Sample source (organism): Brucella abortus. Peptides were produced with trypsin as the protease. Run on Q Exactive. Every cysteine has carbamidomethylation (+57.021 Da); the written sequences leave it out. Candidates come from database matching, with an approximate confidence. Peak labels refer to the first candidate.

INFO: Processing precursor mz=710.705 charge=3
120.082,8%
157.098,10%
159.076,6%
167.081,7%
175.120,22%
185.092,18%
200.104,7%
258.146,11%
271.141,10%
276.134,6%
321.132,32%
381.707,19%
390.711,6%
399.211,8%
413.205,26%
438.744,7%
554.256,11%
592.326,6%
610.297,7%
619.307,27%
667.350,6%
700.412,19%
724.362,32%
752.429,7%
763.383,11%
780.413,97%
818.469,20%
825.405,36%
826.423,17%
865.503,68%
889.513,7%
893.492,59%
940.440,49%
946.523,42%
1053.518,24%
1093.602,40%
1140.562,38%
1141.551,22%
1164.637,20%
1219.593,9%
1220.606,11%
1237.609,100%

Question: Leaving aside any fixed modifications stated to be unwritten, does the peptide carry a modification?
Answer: None to report.

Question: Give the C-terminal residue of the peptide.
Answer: Residue: arginine (R).

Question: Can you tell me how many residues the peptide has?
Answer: 19 residues.

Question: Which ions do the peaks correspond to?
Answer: 157.10 = internal-PS-CO, 167.08 = internal-PS-H2O, 175.12 = y_1, 185.09 = internal-PS, 381.71 = b_7-H2O^2, 390.71 = b_7^2, 399.21 = b_3, 413.21 = y_7^2, 438.74 = b_8-NH3^2, 554.26 = y_4, 592.33 = b_5-NH3, 610.30 = y_11-H2O^2, 619.31 = y_11^2, 667.35 = y_5, 724.36 = y_6, 763.38 = b_7-NH3, 780.41 = b_7, 825.41 = y_7, 865.50 = a_8, 893.49 = b_8, 940.44 = y_8, 1053.52 = y_9, 1140.56 = y_10, 1219.59 = y_11-H2O, 1220.61 = y_11-H2O isotope, 1237.61 = y_11

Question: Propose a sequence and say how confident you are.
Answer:
* QNRPLGNIPSLDTGLYTDR, probability 0.99
Looks chimeric with: SAVAFGAGALITTSR [z=2] - 159.08 = b_2, 258.15 = b_3, 818.47 = y_8, 889.51 = y_9, 1093.60 = y_11, 1164.64 = y_12